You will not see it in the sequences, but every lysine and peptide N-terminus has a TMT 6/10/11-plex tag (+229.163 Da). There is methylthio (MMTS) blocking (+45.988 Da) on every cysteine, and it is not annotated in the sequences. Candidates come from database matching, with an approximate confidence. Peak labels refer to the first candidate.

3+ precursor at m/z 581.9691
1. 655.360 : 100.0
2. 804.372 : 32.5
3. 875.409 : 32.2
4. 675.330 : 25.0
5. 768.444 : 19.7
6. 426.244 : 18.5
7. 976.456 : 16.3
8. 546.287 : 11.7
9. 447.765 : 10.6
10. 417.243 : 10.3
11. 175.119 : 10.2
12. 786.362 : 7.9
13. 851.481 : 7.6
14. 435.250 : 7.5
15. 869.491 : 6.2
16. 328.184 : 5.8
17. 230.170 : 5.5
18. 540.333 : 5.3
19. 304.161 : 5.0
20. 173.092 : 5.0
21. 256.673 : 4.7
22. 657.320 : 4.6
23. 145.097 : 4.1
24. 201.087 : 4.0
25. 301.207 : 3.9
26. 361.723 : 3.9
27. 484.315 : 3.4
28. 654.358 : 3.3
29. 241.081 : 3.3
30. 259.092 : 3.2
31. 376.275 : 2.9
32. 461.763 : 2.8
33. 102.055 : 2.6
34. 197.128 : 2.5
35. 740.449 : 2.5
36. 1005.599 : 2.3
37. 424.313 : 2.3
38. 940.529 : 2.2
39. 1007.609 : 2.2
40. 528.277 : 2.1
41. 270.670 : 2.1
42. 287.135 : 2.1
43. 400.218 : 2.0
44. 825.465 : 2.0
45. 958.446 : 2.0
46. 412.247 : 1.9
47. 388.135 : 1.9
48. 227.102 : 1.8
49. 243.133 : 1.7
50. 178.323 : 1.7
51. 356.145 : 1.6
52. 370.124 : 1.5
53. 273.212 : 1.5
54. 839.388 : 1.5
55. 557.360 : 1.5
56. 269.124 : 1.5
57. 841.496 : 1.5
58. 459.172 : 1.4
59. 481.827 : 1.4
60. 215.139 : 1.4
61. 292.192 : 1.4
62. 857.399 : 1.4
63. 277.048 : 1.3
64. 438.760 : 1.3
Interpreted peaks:
175.119,y1+ +R
304.161,y2+ +E
417.243,y3+ +L
546.287,y4+ +E
675.330,y5+ +E
804.372,y6+ +E
875.409,y7+ +A
976.456,y8+ +T
301.207,b1+ +A
540.333,b4+ +IS[-18.0106]G
655.360,b5+ +D
768.444,b6+ +L
869.491,b7+ +T
940.529,b8+ +A
287.135,y2-NH3+
400.218,y3-NH3+
528.277,y4-H2O+
657.320,y5-H2O+
786.362,y6-H2O+
857.399,y7-H2O+
958.446,y8-H2O+
851.481,b7-H2O+
273.212,a1+
740.449,a6+
841.496,a7+
145.097,TA-CO internal
173.092,TA internal
197.128,LT-H2O internal
201.087,AE internal
215.139,LT internal
241.081,EE-H2O internal
243.133,EL internal
259.092,EE internal
370.124,EEE-H2O internal
388.135,EEE internal
459.172,AEEE internal
102.055,imm(E)
230.170,tag ion
Possible identities:
1) AIS[-18.0106]GDLTAEEELER - 85%
PTMs: dehydration on S3
Formula: C71[13C]4H123N18[15N]O28
Error: -2.0 ppm
Bonds covered: 11 of 13
Taxon: Mus musculus
Neutral mass: 1742.885 Da

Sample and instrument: Taxon: Mus musculus. Sample details: strain: C57BL/6J; material: quadriceps muscle; extract: TiO2 phosphopeptide enrichment (acetyl-lysine flow-through); sex: female; mixed groups: young, aged, aged + Corylin, pooled reference. Digestion was done with trypsin. The measurements were made on Orbitrap Fusion Lumos.